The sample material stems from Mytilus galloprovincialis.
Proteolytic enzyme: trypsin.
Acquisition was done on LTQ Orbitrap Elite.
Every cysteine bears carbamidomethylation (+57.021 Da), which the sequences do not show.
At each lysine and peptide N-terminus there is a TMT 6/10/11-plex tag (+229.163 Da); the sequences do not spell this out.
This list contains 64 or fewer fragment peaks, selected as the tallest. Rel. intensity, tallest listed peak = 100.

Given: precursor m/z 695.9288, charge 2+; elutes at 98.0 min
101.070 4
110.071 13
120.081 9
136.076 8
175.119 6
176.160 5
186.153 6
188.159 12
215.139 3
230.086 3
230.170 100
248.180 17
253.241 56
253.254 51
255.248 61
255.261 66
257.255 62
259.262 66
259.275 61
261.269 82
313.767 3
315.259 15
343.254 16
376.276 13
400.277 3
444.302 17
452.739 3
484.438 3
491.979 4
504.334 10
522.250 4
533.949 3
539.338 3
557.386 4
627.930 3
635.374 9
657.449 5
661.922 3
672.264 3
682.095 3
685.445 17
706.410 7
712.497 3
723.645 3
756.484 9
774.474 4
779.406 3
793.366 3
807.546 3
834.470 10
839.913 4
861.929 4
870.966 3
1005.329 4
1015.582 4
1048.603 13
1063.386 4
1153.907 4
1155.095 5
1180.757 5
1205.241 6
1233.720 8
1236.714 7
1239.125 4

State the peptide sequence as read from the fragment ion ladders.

Given a precursor m/z of 695.9288 and a charge of 2+, the neutral mass equals 1389.843 Da.

y series, C-terminal end first, starting from the mass of water plus a proton (19.018):
y1 376.276: +357.258 = K(+229.16)
y2 504.334: +128.058 = Q
y3 635.374: +131.040 = M
y4 706.410: +71.036 = A
y5 834.470: +128.060 = Q
y7 1048.603: +214.133 = tentatively L/I + T, order unknown
Between the last y ion and the whole peptide (MH+): 342.25 = L/I with the terminal +229.16

b series, read from the N-terminus, beginning at a proton (1.007):
b1 343.254: +342.247 = L/I with the terminal +229.16
b2 444.302: +101.048 = T
b3 557.386: +113.084 = L/I
b4 685.445: +128.059 = Q
b5 756.484: +71.039 = A
b7 1015.582: +259.098 = tentatively C(+57.02) + V, or M + Q, order unknown
(MH+ - H2O) less the final b ion: 357.26 = K(+229.16)

The peptide in the match is ITLQAMQK, at 1389.842 Da by calculation. The mass differences alone cannot distinguish L from I.

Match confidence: 99%
Assignments: cleaved tag = 230.170; b2 = 444.302; b4 = 685.445; b1 = 343.254; a1 = 315.259; y7 = 1048.603; y1 = 376.276; y5 = 834.470; y2 = 504.334; b5 = 756.484; y3 = 635.374; y4 = 706.410; a4 = 657.449; b7 = 1015.582; b3 = 557.386; Imm-Q = 101.070